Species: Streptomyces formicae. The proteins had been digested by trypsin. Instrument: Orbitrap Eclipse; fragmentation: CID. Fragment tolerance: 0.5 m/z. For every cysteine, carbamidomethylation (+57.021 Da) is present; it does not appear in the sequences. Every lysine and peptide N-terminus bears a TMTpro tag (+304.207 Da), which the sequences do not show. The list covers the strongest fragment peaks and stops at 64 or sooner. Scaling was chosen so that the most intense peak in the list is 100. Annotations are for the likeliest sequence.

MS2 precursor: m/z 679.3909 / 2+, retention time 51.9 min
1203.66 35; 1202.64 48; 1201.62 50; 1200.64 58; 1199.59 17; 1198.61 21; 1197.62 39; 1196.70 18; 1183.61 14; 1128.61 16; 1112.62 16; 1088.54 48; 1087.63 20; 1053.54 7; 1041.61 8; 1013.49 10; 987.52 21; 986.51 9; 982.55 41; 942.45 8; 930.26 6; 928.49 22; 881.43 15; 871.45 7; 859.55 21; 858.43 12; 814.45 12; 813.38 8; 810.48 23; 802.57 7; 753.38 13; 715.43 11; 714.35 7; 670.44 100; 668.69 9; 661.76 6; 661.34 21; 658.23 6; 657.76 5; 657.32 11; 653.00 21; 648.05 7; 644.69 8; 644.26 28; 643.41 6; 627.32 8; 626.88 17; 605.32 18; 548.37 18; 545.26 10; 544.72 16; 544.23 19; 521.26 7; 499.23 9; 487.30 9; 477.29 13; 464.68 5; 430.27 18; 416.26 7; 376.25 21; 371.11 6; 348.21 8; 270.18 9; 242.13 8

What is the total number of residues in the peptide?
Number of residues: 11.

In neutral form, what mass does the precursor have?
With 1.00728 as the proton mass, (m/z − 1.00728) × 2 = 1356.767 Da.

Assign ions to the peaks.
430.27 (y(4)), 753.38 (y(7)), 810.48 (y(8)), 881.43 (y(9)), 982.55 (y(10)), 376.25 (b(1)), 477.29 (b(2)), 548.37 (b(3)), 605.32 (b(4)), 928.49 (b(7)), 1041.61 (b(8)), 1112.62 (b(9)), 1183.61 (b(10)), 348.21 (a(1)), 670.44 (prec-H2O++)

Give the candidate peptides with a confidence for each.
ATAGPPELAAR (confidence 99%)

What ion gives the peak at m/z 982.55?
The peak at m/z 982.55 comes from y(10), that is, the last 10 residues (TAGPPELAAR), charge 1+.

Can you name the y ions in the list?
y4, y7, y8, y9 and y10.

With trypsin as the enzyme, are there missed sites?
No site was missed.